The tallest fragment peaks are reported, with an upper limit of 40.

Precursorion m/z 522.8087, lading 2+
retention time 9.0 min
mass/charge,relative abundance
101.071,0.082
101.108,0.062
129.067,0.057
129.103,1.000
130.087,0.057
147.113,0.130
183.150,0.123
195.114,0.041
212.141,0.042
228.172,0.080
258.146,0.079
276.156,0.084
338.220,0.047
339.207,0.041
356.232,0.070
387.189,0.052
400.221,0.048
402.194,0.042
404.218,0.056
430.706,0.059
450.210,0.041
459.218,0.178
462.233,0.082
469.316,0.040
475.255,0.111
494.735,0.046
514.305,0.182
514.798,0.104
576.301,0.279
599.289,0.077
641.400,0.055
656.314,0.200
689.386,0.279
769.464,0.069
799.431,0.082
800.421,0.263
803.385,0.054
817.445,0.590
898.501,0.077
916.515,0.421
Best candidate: KVQITAQEK (prob. 0.99)
Modified residues: none; Formula: C45H81N13O15; Mass error: +5.1 ppm; Matched intensity: 76%; Backbone bonds with an ion: 8 of 8; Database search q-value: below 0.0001; Measured neutral mass: 1043.603 Da
What each peak is: 129.103 [y1-H2O], 817.445 [y7], 916.515 [y8], 689.386 [y6], 576.301 [y5], 800.421 [y7-NH3], 147.113 [y1], 475.255 [y4], 276.156 [y2], 799.431 [y7-H2O], 101.071 [Imm-Q], 228.172 [b2], 258.146 [y2-H2O], 898.501 [b8], 356.232 [b3], 769.464 [b7], 101.108 [a1], 130.087 [y1-NH3], 404.218 [y3], 641.400 [b6], 387.189 [y3-NH3], 400.221 [y7-H2O++], 338.220 [b3-H2O], 339.207 [b3-NH3], 469.316 [b4]
Probably co-isolated: GAGGFGHTGRE/2 at m/z 523.25, with 129.067 [b2], 462.233 [y4], 599.289 [y5], 656.314 [y6], 803.385 [y7]

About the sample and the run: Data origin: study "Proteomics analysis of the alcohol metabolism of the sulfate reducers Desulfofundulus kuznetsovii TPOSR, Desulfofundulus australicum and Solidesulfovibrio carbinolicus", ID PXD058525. The sample: material: cells; genotype: wild type; treatment: electron donor: methanol; dose: 20 mM; medium: sulfate basal medium with cobalt and vitamin B12; time: mid-exponential phase. Digestion protease: trypsin. For these measurements the instrument was Orbitrap Exploris 480 and fragmentation was done by HCD.